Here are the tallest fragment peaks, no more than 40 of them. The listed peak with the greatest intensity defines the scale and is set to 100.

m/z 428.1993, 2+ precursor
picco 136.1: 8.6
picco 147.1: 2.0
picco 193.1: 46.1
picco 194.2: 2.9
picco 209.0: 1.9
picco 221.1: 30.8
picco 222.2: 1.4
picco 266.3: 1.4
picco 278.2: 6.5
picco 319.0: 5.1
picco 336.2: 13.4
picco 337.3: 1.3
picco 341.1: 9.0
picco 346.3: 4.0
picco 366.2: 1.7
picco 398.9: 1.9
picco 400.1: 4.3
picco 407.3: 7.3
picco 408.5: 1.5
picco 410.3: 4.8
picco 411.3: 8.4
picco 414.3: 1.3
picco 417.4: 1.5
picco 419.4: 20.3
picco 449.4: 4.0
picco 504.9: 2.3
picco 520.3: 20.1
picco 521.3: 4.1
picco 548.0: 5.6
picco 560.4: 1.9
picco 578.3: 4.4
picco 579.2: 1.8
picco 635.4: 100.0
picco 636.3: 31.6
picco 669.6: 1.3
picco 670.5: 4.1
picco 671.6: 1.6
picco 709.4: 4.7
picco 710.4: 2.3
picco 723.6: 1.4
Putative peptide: GYDLEMK (confidence 0.99)
Theoretical neutral mass: 854.3844 Da
Precursor mass error: -0.4 ppm
Intensity explained: 81%
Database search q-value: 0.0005
Neutral mass: 854.384 Da
Peak annotations: 278.2 = y(2); 407.3 = y(3); 520.3 = y(4); 635.4 = y(5); 221.1 = b(2); 336.2 = b(3); 449.4 = b(4); 578.3 = b(5); 709.4 = b(6); 193.1 = a(2); 419.4 = precursor-H2O++; 136.1 = imm. Y; 408.5 = y(3) M+1; 521.3 = y(4) M+1; 579.2 = b(5) M+1; 636.3 = y(5) M+1; 710.4 = b(6) M+1

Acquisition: The study covers Bathymodiolus thermophilus and Bathymodiolus azoricus. Recorded for this sample: material: gill tissue. The peptides come from proteins digested with trypsin. MS2 resolution: low (0.5 m/z tolerance).